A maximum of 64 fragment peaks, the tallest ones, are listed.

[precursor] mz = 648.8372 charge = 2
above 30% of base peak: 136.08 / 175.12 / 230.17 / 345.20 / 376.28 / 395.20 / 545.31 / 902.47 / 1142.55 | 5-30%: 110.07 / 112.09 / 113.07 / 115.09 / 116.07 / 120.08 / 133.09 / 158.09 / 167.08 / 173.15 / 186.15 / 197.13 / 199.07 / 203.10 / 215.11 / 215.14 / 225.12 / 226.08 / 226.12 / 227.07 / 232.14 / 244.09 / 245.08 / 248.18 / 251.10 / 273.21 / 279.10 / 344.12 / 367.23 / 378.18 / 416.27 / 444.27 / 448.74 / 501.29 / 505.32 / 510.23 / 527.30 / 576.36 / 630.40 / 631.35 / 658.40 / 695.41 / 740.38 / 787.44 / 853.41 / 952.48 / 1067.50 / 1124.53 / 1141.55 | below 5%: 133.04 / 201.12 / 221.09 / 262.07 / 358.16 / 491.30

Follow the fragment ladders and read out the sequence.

Since the precursor at m/z 648.8372 has charge 2+, its neutral mass is 1295.660 Da.

The y-ion series, read from the C-terminus, with a start of 19.018 (water plus a proton):
y1 175.12: +156.10 = R
y2 232.14: +57.02 = G
y3 395.20: +163.06 = Y
y4 510.23: +115.03 = D
y ion 853.41: +343.18 = a gap that this step does not resolve
y ion 952.48: +99.07 = V
Step from the last y ion to MH+: 344.19 = perhaps D, after taking off the terminal +229.16

b series read N-terminus first; origin at a proton (1.007):
b1 345.20: +344.19 = perhaps D, after taking off the terminal +229.16
b2 444.27: +99.07 = V
b3 545.31: +101.04 = T
b4 658.40: +113.09 = L/I
b5 787.44: +129.04 = perhaps E
b6 902.47: +115.03 = D
Beyond the last b ion, up to the whole peptide (MH+, less water): 376.19 = a gap that this step does not resolve

That gives {344.19}VTL{129.04}DYGR; these steps do not settle the rest. L = Leu or Ile.

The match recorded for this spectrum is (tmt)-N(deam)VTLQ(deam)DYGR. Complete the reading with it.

Gap 344.19 -> (tmt)-N(deam) (344.190)
Gap 129.04 -> Q(deam) (129.043)
The peptide's calculated mass is 1295.656 Da.

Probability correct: 99%
Fragment annotation: 395.20 y3; 230.17 tag ion; 136.08 Y immonium; 902.47 b6; 345.20 b1; 175.12 y1; 545.31 b3; 952.48 y8; 197.13 internal TL-H2O; 658.40 b4; 158.09 y1-NH3; 444.27 b2; 215.11 y2-NH3; 787.44 b5; 510.23 y4; 416.27 a2; 378.18 y3-NH3; 245.08 internal Q(deam)D; 853.41 y7; 527.30 b3-H2O; 279.10 internal DY; 112.09 R-NH3 immonium; 232.14 y2; 215.14 internal TL; 251.10 internal DY-CO; 630.40 a4; 221.09 internal YG; 201.12 internal VT; 358.16 internal LQ(deam)D